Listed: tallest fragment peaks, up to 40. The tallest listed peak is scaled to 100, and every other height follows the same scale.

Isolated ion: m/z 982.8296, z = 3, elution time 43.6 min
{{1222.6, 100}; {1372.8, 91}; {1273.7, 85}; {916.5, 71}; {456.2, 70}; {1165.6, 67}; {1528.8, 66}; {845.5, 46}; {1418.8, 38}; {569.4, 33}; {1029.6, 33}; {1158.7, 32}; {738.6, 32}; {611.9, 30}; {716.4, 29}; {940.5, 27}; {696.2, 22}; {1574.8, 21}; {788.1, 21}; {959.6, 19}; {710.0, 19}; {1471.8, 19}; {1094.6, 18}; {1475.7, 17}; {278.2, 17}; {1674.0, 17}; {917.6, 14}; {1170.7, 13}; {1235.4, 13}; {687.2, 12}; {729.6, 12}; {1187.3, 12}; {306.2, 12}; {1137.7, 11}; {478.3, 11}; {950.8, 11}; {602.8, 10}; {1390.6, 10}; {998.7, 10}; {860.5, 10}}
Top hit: [Carbamidomethyl]-TFATPHGGGGPGAGPVGVVDELAEFLPSPR (0.35) / TFATPH[Carbamidomethyl]GGGGPGAGPVGVVDELAEFLPSPR (0.25)
The peaks do not settle the modification site.
Peaks accounted for for the first candidate:
a2	278.2
b2	306.2
y4	456.2
b4	478.3
y5	569.4
b14-H2O++	602.8
b14++	611.9
y12++	687.2
b16++	710.0
y6	716.4
b17-H2O++	729.6
b17++	738.6
b18++	788.1
y7	845.5
y8	916.5
y8 iso1	917.6
b10	940.5
b21-H2O++	950.8
b21++	959.6
y9	1029.6
b12	1094.6
a13	1137.7
y10	1158.7
b13	1165.6
b14	1222.6
y26++	1235.4
y11	1273.7
y12	1372.8
b16	1418.8
y13	1471.8
b17	1475.7
y14	1528.8
b18	1574.8
b19	1674.0

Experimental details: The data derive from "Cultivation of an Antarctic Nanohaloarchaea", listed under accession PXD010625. The sample: run type: fraction series; organism: Candidatus Nanohaloarchaeum antarcticus with Halorubrum lacusprofundi (enrichment co-culture); material: cells (whole cell protein extract); extract: SDS-PAGE gel slice, in-gel trypsin digest; fraction: gel slice 52-95 kDa. Digestion: trypsin. The mass spectrometer was Orbitrap Fusion Lumos. Fragment masses are of low resolution, good to about 0.5 m/z.